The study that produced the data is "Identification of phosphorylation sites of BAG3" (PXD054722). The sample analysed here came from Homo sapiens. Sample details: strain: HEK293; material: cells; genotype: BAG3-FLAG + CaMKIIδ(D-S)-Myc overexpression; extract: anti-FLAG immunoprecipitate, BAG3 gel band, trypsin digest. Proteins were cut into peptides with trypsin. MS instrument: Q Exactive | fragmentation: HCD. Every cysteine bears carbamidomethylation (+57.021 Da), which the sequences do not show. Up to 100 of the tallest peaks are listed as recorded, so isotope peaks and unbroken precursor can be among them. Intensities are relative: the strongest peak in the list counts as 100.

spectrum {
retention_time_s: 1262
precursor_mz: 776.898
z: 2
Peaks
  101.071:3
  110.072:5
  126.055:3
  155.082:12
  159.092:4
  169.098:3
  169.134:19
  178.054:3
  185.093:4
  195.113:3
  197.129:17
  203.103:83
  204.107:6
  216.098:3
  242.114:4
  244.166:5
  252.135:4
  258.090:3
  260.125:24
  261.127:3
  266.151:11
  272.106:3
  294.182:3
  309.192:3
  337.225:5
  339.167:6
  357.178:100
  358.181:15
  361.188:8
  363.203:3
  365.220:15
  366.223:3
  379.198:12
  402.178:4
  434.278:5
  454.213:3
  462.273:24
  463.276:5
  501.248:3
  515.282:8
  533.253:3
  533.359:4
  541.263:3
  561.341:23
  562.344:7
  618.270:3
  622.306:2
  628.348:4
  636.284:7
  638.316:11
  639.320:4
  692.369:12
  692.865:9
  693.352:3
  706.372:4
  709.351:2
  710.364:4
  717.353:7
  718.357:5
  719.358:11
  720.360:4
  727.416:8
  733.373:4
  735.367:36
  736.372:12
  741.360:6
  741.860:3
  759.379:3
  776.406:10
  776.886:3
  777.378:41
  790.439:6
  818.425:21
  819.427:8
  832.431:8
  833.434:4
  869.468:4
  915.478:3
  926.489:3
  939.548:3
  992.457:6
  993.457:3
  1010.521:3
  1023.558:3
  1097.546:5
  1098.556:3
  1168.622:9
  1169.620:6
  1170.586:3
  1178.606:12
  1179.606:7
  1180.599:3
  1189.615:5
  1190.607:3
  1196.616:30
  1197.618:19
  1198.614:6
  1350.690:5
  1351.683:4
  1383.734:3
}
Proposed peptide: VPPAPVPCPPPSPGPS
ID confidence: 99%
Modified residues: only the fixed ones
Theoretical neutral mass: 1551.7756 Da
Matched intensity: 72%
Cleavages seen: 11 of 15
Source protein: BAG family molecular chaperone regulator 3 (BAG3, O95817)
Residues: 366-381
Protein's organism: Homo sapiens
Precursor neutral mass: 1551.781 Da
Cleavage: one end was not made by the enzyme
Stretches of unproven order: V1-P2, P7-C8, P11-S12, P15-S16
Fragment matches: 155.08 internal-PG, 169.10 internal-PA, 169.13 a2, 185.09 y2-H2O, 195.11 internal-PP, 197.13 b2, 203.10 y2, 204.11 y2 M+1, 242.11 y3-H2O, 252.14 internal-PGP, 258.09 internal-PC, 260.13 y3, 261.13 y3 M+1, 266.15 internal-PPA, 294.18 b3, 337.23 a4, 339.17 y4-H2O, 357.18 y4, 358.18 y4 M+1, 363.20 internal-PPAP, 365.22 b4, 366.22 b4 M+1, 379.20 internal-PPPS, 434.28 a5, 454.21 internal-PVPC, 462.27 b5, 463.28 b5 M+1, 541.26 y6, 561.34 b6, 562.34 b6 M+1, 622.31 internal-PAPVPC, 636.28 internal-PCPPPS, 638.32 y7, 639.32 y7 M+1, 717.35 y8-H2O, 718.36 y8-H2O M+1, 735.37 y8, 736.37 y8 M+1, 818.43 b8, 819.43 b8 M+1, 915.48 b9, 992.46 y10, 993.46 y10 M+1, 1168.62 a12, 1169.62 a12 M+1, 1178.61 b12-H2O, 1179.61 b12-H2O M+1, 1180.60 b12-H2O M+2, 1196.62 b12, 1197.62 b12 M+1, 1198.61 b12 M+2, 1350.69 b14, 1351.68 b14 M+1